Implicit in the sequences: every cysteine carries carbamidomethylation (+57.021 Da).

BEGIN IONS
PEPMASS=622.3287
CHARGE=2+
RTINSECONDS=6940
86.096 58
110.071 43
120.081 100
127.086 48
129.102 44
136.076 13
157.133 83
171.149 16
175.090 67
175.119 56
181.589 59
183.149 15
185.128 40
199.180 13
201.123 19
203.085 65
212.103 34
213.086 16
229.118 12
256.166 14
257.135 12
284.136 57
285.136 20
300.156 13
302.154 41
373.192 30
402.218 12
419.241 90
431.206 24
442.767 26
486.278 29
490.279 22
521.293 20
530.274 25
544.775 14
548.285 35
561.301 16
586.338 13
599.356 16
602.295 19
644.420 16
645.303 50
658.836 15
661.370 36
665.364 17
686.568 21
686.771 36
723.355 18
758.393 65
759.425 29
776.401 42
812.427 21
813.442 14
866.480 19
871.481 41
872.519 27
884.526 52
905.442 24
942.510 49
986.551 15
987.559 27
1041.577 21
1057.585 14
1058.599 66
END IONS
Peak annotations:
- 284.136: y2 +HQ
- 431.206: y3 +F
- 530.274: y4 +V
- 645.303: y5 +D
- 758.393: y6 +I
- 871.481: y7 +L
- 942.510: y8 +A
- 1041.577: y9 +V
- 521.293: y9^2+
- 203.085: b2 +AM
- 302.154: b3 +V
- 373.192: b4 +A
- 486.278: b5 +L
- 599.356: b6 +I
- 175.090: a2
- 86.096: Imm-L/I
- 110.071: Imm-H
- 120.081: Imm-F
Putative peptide: AMVALIDVFHQ
Est. probability: 99%
PTMs: none; Molecular formula: C57H90N14O15S; Error: -0.2 ppm; Share of listed intensity explained: 38%; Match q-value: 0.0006; Precursor neutral mass: 1242.643 Da

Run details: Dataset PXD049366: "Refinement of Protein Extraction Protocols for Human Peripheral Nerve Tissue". Source organism: Homo sapiens. Conditions of this sample: material: sural nerve tissue, fresh frozen; extract: RIPA buffer then 8 M urea, Bullet Blender; dose: 4700 µg tissue. Digestion protease: trypsin. Peptides were fragmented with HCD and the spectra were recorded on Orbitrap Eclipse.